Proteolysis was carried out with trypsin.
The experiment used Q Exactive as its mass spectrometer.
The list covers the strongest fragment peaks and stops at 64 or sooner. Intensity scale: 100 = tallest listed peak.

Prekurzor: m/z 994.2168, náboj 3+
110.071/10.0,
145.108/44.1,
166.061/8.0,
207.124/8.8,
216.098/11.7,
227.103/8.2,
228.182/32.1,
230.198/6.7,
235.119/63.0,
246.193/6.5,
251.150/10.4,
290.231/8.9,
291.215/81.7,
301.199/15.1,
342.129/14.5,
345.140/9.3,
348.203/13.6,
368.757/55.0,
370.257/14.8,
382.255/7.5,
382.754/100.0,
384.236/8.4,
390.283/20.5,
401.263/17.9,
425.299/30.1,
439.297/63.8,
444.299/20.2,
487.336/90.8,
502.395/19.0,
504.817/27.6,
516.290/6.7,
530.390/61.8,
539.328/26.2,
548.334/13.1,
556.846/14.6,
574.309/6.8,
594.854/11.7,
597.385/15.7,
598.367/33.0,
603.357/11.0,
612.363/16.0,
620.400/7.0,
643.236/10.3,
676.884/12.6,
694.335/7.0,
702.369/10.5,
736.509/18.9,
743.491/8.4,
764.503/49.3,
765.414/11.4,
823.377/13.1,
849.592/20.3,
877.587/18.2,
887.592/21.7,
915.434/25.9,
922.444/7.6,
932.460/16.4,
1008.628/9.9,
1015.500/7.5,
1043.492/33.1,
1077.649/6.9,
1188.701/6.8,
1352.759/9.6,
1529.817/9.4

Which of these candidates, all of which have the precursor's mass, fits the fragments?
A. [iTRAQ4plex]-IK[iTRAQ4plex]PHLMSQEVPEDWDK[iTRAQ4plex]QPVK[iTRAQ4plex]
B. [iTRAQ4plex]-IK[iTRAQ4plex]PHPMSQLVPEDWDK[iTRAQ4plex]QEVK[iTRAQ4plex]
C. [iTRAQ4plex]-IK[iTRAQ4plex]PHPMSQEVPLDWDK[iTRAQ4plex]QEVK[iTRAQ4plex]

[iTRAQ4plex]-IK[iTRAQ4plex]PHLMSQEVPEDWDK[iTRAQ4plex]QPVK[iTRAQ4plex], candidate A. Count of matched b and y ions: 20 for A, 5 for B and 5 for C.

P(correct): 99%
Explained peaks: imm(H) at 110.071 | whole tag at 145.108 | int(PH-CO) at 207.124 | int(SQ) at 216.098 | int(PE) at 227.103 | a1 at 230.198 | int(PH) at 235.119 | int(HL) at 251.150 | y1 at 291.215 | int(PED) at 342.129 | int(SQE) at 345.140 | int(PHL) at 348.203 | int(K[iTRAQ4plex]P) at 370.257 | b4^2+ at 382.754 | y2 at 390.283 | int(K[iTRAQ4plex]Q) at 401.263 | b5^2+ at 439.297 | y5^2+ at 444.299 | y3 at 487.336 | a2 at 502.395 | b6^2+ at 504.817 | int(DK[iTRAQ4plex]Q) at 516.290 | b2 at 530.390 | b7-H2O^2+ at 539.328 | b7^2+ at 548.334 | int(WDK[iTRAQ4plex]) at 574.309 | y7^2+ at 594.854 | y4-H2O at 597.385 | y4-NH3 at 598.367 | b8-H2O^2+ at 603.357 | b8^2+ at 612.363 | int(K[iTRAQ4plex]PHL) at 620.400 | int(PEDWD) at 643.236 | b9^2+ at 676.884 | int(PHLMSQ) at 694.335 | int(WDK[iTRAQ4plex]Q) at 702.369 | a4 at 736.509 | b4 at 764.503 | y10^2+ at 765.414 | a5 at 849.592 | b5 at 877.587 | y5 at 887.592 | int(PEDWDK[iTRAQ4plex]) at 915.434 | b6 at 1008.628 | b7-H2O at 1077.649 | y7 at 1188.701 | b9 at 1352.759 | y10 at 1529.817